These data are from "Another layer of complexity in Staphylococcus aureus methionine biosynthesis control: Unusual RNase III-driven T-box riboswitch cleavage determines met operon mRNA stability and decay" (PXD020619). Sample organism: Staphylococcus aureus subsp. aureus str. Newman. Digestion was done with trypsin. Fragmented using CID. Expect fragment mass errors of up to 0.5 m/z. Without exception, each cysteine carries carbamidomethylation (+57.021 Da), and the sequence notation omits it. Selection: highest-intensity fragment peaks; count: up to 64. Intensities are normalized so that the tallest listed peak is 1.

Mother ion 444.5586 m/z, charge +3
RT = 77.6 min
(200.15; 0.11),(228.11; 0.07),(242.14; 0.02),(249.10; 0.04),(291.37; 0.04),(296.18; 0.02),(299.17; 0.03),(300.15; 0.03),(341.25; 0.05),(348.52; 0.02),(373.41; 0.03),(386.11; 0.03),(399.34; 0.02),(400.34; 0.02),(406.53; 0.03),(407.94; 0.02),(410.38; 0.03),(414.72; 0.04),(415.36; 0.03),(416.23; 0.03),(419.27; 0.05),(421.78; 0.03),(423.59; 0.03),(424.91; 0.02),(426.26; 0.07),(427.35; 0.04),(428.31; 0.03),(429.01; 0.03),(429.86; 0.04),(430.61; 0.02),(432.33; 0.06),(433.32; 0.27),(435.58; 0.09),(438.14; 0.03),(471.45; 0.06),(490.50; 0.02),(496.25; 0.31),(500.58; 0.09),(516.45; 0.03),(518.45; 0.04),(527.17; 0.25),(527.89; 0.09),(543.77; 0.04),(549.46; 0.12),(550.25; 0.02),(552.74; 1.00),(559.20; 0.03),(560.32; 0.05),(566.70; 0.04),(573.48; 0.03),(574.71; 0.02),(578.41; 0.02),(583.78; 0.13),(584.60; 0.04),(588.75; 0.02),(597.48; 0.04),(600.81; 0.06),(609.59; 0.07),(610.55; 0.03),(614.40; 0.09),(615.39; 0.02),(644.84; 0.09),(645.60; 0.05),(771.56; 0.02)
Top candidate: NLIYHLYDDR[+10.0083] 0.99
Modified residues: a heavy SILAC label on R10; Formula: C54[13C]6H88N12[15N]4O18; Monoisotopic mass: 1330.6545 Da; Precursor error: -0.4 ppm; Explained intensity: 35%; Bond coverage: 3 of 9; Species: Staphylococcus aureus; Stretches of unproven order: N1-L2, Y4-D8, D9-R10
Explained peaks: 200.15: a2, 228.11: b2, 300.15: y2, 341.25: b3, 496.25: y7^2, 552.74: y8^2